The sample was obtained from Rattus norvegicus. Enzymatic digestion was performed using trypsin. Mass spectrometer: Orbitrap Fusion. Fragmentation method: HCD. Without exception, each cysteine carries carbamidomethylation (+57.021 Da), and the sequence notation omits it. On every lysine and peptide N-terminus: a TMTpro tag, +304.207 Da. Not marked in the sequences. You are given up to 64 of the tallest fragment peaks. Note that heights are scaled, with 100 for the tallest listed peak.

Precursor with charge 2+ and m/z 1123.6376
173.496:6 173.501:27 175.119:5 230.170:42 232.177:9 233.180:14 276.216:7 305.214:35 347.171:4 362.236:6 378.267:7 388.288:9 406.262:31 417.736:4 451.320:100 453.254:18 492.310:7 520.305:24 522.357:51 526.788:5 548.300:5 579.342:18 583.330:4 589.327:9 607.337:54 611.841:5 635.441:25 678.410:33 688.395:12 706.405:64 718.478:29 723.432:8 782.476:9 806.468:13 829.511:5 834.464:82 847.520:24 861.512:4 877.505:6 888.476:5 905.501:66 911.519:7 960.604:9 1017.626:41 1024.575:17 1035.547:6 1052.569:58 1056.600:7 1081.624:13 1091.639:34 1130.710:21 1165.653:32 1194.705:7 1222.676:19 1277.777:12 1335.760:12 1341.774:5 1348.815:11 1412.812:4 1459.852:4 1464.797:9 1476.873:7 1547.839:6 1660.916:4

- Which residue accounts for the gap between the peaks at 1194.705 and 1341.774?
  Peak-to-peak difference 147.069; matches phenylalanine (F), residue mass 147.068.

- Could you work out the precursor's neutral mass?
  It is 2245.261 Da, since (m/z − 1.00728) × 2 gives that value.

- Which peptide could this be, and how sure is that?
  TNSVQAFLGLEM[Oxidation]LAK
Est. probability: 99%

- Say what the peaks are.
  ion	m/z
y1	451.320
b5	834.464
b6	905.501
b4	706.405
b7	1052.569
b3	607.337
y2	522.357
y7-CH4SO	1017.626
tag ion	305.214
parent-CH4SO^2+	1091.639
a4	678.410
b8	1165.653
b1	406.262
y4-CH4SO	718.478
y3	635.441
y5-CH4SO	847.520
b2	520.305
y8-CH4SO	1130.710
b9	1222.676
a3	579.342
a7	1024.575
y7	1081.624
a5	806.468
b10	1335.760
b4-H2O	688.395
y9-CH4SO	1277.777
y10-CH4SO	1348.815
b3-H2O	589.327
b11	1464.797
y4	782.476
y6-CH4SO	960.604
y5	911.519
y11-CH4SO	1476.873
a1	378.267
a2	492.310
y8	1194.705
a6	877.505
b12-CH4SO	1547.839
b7-NH3	1035.547
b6-NH3	888.476
y9	1341.774
y10	1412.812
internal-QAF	347.171
b13-CH4SO	1660.916